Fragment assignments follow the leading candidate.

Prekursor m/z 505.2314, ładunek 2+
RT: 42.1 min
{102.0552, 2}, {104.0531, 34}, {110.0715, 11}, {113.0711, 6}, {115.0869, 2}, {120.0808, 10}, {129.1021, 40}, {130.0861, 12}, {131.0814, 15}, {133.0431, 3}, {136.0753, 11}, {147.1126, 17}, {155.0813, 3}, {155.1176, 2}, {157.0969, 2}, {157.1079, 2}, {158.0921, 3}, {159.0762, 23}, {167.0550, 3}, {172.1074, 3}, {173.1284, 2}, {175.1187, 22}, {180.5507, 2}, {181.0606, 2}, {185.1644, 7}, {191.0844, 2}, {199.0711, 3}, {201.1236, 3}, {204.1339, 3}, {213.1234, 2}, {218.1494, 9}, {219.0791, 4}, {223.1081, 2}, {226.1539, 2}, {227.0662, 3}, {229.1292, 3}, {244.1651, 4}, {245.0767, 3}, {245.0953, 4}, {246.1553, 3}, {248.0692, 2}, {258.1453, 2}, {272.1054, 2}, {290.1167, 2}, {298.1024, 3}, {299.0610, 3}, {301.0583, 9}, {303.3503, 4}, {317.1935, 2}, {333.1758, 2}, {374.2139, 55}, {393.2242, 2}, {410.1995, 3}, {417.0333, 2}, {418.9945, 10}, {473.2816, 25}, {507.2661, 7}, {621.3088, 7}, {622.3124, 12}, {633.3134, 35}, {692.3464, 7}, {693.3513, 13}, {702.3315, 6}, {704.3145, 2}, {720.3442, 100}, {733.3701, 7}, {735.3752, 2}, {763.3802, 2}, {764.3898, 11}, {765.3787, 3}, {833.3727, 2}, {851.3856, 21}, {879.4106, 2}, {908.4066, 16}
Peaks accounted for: y7+ (720.3442) | y4+ (374.2139) | int. VG-CO (129.1021) | y6+ (633.3134) | immonium M (104.0531) | y5+ (473.2816) | b2+ (159.0762) | y1+ (175.1187) | y8+ (851.3856) | y9+ (908.4066) | a2+ (131.0814) | y7-H2O+ (702.3315) | int. MS (219.0791) | y2-NH3+ (229.1292) | y2+ (246.1553) | immonium C(cam) (133.0431) | y1-NH3+ (158.0921) | b3+ (290.1167) | int. MS-CO (191.0844) | int. SC[Carbamidomethyl] (248.0692) | y3+ (317.1935) | y8-H2O+ (833.3727) | b3-H2O+ (272.1054) | y1-H2O+ (157.1079) | int. VG (157.0969)
Ranking:
  TGMSC[Carbamidomethyl]VGAAR 99%
Formula: C38H68N14O14S2; Backbone bonds with an ion: 9 of 9; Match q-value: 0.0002

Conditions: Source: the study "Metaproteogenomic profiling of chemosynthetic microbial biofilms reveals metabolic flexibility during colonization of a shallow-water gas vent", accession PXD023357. Experimental condition: organism: microbial mat metagenome (Epsilon- and Gammaproteobacteria); material: filamentous microbial biofilm; setting: shallow-water marine gas vent, about 3 m depth; extract: total protein, Laemmli buffer and urea, in-gel trypsin digest; method: label-free nanoLC-MS/MS, C18, Q Exactive HF, data-dependent acquisition. The enzyme used for digestion was trypsin.